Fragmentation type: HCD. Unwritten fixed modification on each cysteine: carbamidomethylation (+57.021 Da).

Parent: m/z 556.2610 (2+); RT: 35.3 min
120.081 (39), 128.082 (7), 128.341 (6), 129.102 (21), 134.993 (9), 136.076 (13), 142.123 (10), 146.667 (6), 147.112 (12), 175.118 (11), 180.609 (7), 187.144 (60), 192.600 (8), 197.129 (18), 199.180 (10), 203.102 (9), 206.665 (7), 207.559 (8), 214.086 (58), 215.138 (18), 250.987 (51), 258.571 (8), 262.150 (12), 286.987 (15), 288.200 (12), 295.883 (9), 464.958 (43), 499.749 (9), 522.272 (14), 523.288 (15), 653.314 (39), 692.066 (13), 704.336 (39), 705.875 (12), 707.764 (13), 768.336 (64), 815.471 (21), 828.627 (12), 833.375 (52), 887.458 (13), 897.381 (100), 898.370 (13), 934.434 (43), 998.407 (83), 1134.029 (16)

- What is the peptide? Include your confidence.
  1. ITEDMLM[+15.9949]SR, near certain, 98%

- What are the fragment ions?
  175.118 y_1, 187.144 a_2, 197.129 b_2-H2O, 215.138 b_2, 262.150 y_2, 522.272 y_4, 653.314 y_5, 704.336 y_6-CH4SO, 768.336 y_6, 897.381 y_7, 934.434 y_8-CH4SO

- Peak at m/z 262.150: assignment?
  The ion y_2 accounts for m/z 262.150: the last 2 residues (SR), charge 1+.

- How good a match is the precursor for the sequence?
  From the calculated m/z, 556.2597, an error of +2.3 ppm follows.

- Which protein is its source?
  FERM domain-containing protein 6 (FRMD6, Q96NE9), residues 483 to 491.

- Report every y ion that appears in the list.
  y1, y2, y4, y5, y6 and y7.